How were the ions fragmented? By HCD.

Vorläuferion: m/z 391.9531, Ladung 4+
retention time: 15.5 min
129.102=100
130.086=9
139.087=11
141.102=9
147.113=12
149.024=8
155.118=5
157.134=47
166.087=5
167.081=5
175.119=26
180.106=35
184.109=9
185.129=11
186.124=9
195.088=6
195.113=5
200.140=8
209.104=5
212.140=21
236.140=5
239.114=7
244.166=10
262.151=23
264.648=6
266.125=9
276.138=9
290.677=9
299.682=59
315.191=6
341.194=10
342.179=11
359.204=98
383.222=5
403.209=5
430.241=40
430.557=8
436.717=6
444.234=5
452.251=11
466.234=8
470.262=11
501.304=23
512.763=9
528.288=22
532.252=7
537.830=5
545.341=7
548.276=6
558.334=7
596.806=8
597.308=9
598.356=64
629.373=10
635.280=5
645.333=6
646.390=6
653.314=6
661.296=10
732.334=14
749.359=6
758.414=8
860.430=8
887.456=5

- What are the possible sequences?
  M(ox)KPPAHEEAKAPSR
How sure: high
Close rivals: none in contention

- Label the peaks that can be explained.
  175.12	y1+
180.11	y3++
212.14	b2-CH4SO+
262.15	y2+
276.14	b2+
315.19	y6++
341.19	y3-H2O+
342.18	y9+++
359.20	y3+
403.21	internal PPAH
430.24	y4+
430.56	y12+++
444.23	y8++
512.76	y9++
532.25	internal PPAHE
548.28	y10++
558.33	y5+
596.81	y11++
597.31	y11++ 13C
629.37	y6+
635.28	internal PAHEEA
645.33	y12++
661.30	internal PPAHEE
758.41	y7+
887.46	y8+